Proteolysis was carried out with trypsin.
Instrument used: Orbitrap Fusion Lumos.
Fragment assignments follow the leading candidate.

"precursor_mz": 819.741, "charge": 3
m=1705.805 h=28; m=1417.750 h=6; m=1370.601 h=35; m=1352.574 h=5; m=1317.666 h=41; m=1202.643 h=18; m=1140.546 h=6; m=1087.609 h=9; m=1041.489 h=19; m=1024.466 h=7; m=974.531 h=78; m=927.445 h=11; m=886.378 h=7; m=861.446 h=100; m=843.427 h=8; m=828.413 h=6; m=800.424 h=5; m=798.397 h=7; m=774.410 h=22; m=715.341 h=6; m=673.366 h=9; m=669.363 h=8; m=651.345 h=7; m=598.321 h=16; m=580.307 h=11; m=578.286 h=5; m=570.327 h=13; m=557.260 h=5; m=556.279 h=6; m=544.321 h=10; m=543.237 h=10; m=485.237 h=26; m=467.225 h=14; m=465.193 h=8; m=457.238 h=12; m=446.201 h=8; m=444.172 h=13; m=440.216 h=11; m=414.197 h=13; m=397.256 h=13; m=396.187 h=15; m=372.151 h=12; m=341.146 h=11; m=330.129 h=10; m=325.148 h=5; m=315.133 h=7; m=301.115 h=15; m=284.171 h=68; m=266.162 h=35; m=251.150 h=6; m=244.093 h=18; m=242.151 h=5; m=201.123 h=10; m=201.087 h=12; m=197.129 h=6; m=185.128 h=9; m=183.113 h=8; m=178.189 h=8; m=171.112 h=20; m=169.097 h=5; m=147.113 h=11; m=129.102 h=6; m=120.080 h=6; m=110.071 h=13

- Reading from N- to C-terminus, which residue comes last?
  Lysine (K)

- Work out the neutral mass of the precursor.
  2456.201 Da, obtained as 3 × (m/z − 1.00728).

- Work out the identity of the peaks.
  147.11 y1
284.17 y2
397.26 y3
544.32 y4
673.37 y5
774.41 y6
861.45 y7
974.53 y8
1087.61 y9
1202.64 y10
1317.67 y11
171.11 b2
242.15 b3
414.20 b5
485.24 b6
598.32 b7
669.36 b8
798.40 b9
927.45 b10
1041.49 b11
1140.55 b12
1370.60 b14
129.10 y1-H2O
266.16 y2-H2O
843.43 y7-H2O
396.19 b5-H2O
467.23 b6-H2O
580.31 b7-H2O
651.35 b8-H2O
1024.47 b11-NH3
1352.57 b14-H2O
457.24 a6
570.33 a7
183.11 int IS-H2O
185.13 int AI
201.09 int AE
201.12 int IS
244.09 int EN
251.15 int IH
301.12 int GAGD
330.13 int AEE
444.17 int AEEN
110.07 immonium H
120.08 immonium F

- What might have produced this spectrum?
  1. LGAGDAIAEENVDDIISTEFIHK [almost certain, 99%]